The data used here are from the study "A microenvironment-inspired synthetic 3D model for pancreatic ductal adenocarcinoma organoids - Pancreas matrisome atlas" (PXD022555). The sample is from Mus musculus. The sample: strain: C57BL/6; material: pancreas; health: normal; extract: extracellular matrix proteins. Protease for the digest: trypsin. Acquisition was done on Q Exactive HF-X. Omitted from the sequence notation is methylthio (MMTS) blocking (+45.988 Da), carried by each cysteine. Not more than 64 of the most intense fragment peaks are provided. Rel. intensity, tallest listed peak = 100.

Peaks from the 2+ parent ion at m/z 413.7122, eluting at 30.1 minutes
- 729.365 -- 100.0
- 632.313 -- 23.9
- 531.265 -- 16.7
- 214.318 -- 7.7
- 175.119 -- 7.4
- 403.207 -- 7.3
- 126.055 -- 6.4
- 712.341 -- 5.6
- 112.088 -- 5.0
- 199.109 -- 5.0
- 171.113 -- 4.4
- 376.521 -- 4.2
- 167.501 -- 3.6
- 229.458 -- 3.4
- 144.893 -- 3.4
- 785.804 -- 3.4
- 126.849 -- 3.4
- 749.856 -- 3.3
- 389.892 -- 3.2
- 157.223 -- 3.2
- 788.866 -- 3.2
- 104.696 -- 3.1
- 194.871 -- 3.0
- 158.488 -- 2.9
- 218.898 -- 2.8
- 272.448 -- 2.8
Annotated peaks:
175.119: y1 +R
403.207: y3 +NN
531.265: y4 +Q
632.313: y5 +T
729.365: y6 +P
712.341: y6-17
171.113: internal-PT-28
199.109: internal-PT
112.088: imm. R-17
Peptide candidates:
- PPTQNNR	99%
PTMs: none
Formula: C33H55N13O12
Monoisotopic mass: 825.4093 Da
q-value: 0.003
Protein: Collagen alpha-1(VI) chain (Col6a1, Q04857)
Protein positions: 715-721
Measured neutral mass: 825.410 Da